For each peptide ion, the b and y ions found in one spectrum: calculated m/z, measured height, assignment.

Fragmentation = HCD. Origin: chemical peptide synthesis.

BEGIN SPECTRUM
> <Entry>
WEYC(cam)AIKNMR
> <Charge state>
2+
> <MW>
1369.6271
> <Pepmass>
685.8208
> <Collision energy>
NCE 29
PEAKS
(175.119,110) [y1]
(306.159,30) [y2]
(316.129,519) [b2]
(420.202,170) [y3]
(446.728,60) [y7(2+)]
(479.193,130) [b3]
(528.260,999) [y8(2+)]
(548.297,300) [y4]
(592.781,270) [y9(2+)]
(661.381,260) [y5]
(732.419,400) [y6]
(892.449,509) [y7]
(1055.512,899) [y8]
(1184.555,180) [y9]
(1196.523,90) [b9]
END SPECTRUM

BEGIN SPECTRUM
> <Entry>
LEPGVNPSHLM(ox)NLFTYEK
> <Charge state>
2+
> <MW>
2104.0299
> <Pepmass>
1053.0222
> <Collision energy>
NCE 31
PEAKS
(147.113,160) [y1]
(243.134,150) [b2]
(276.155,210) [y2]
(439.219,260) [y3]
(496.277,60) [b5]
(540.266,300) [y4]
(610.320,90) [b6]
(656.324,40) [y10(2+)]
(687.335,200) [y5]
(699.840,40) [y11(2+)]
(748.366,190) [y12(2+)]
(800.419,80) [y6]
(805.388,140) [y13(2+)]
(854.922,60) [y14(2+)]
(883.433,40) [y15(2+)]
(914.462,110) [y7]
(915.448,60) [b16(2+)]
(931.463,80) [b9]
(931.959,999) [y16(2+)]
(1061.497,80) [y8]
(1174.581,90) [y9]
(1311.640,100) [y10]
(1398.672,40) [y11]
(1495.725,270) [y12]
(1609.768,110) [y13]
(1862.911,40) [y16]
END SPECTRUM

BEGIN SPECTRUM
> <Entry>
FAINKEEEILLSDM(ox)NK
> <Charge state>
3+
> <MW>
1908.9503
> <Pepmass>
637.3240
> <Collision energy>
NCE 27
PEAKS
(147.113,65) [y1]
(219.113,174) [b2]
(261.156,65) [y2]
(305.629,22) [y5(2+)]
(332.197,43) [b3]
(362.171,130) [y6(2+)]
(408.191,87) [y3]
(416.714,22) [b7(2+)]
(418.713,87) [y7(2+)]
(475.255,22) [y8(2+)]
(481.235,261) [b8(2+)]
(523.218,109) [y4]
(537.777,261) [b9(2+)]
(574.335,22) [b5]
(594.319,130) [b10(2+)]
(610.250,999) [y5]
(723.334,999) [y6]
(789.888,87) [y13(2+)]
(832.420,65) [b7]
(836.418,413) [y7]
(846.430,174) [y14(2+)]
(881.948,43) [y15(2+)]
(882.430,65) [b15(2+)]
(949.502,65) [y8]
(961.463,608) [b8]
(1074.547,521) [b9]
(1187.631,195) [b10]
END SPECTRUM

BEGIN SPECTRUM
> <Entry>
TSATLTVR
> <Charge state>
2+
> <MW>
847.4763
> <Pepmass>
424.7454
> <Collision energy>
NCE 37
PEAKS
(175.119,838) [y1]
(189.087,483) [b2]
(260.124,129) [b3]
(274.187,193) [y2]
(361.172,21) [b4]
(375.235,741) [y3]
(474.256,11) [b5]
(488.319,655) [y4]
(589.367,956) [y5]
(660.404,999) [y6]
(747.436,365) [y7]
END SPECTRUM

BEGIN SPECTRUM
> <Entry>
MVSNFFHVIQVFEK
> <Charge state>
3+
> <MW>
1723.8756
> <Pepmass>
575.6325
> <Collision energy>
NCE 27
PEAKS
(147.113,40) [y1]
(231.116,120) [b2]
(276.155,30) [y2]
(423.224,40) [y3]
(500.285,40) [y8(2+)]
(522.292,20) [y4]
(573.819,30) [y9(2+)]
(647.353,40) [y10(2+)]
(650.351,20) [y5]
(704.375,60) [y11(2+)]
(747.891,999) [y12(2+)]
(763.435,60) [y6]
(797.425,290) [y13(2+)]
(862.503,60) [y7]
(999.562,60) [y8]
(1146.631,30) [y9]
END SPECTRUM